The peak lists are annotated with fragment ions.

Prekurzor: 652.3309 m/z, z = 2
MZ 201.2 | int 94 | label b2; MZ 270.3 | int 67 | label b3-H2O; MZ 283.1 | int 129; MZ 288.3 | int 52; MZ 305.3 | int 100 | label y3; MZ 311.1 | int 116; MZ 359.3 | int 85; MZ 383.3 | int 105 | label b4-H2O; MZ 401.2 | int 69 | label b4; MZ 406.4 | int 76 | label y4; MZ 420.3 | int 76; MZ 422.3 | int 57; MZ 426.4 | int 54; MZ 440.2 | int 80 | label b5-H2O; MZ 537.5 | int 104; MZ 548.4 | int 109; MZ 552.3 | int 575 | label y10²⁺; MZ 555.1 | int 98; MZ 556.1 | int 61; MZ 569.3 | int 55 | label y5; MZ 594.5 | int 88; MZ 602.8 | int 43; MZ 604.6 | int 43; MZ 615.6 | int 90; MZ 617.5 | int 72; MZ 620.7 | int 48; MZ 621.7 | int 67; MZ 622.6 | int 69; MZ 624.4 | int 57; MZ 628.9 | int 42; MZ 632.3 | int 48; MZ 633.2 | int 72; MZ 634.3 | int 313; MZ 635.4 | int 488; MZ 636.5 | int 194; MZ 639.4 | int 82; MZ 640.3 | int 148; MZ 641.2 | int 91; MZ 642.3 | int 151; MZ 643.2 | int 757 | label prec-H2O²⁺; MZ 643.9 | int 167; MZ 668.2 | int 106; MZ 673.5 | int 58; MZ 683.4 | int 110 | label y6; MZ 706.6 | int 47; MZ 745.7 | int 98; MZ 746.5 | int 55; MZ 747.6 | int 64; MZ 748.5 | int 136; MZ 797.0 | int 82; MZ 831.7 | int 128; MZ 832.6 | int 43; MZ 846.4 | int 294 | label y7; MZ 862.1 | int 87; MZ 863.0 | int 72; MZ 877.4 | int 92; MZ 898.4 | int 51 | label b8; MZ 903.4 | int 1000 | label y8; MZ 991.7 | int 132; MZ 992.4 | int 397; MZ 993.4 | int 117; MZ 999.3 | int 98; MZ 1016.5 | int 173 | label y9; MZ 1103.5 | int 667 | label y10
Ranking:
1) SISIGYNYTSAK (confidence 0.99)
PTMs: none | Molecular formula: C58H90N14O20 | Error: +1.3 ppm | Order taken from the database: S1-I2, S10-K12

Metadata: Organisms in this study: Bathymodiolus thermophilus and Bathymodiolus azoricus. Conditions of this sample: material: gill tissue. The digesting enzyme was trypsin. Low-resolution MS/MS; allow 0.5 m/z on fragment masses.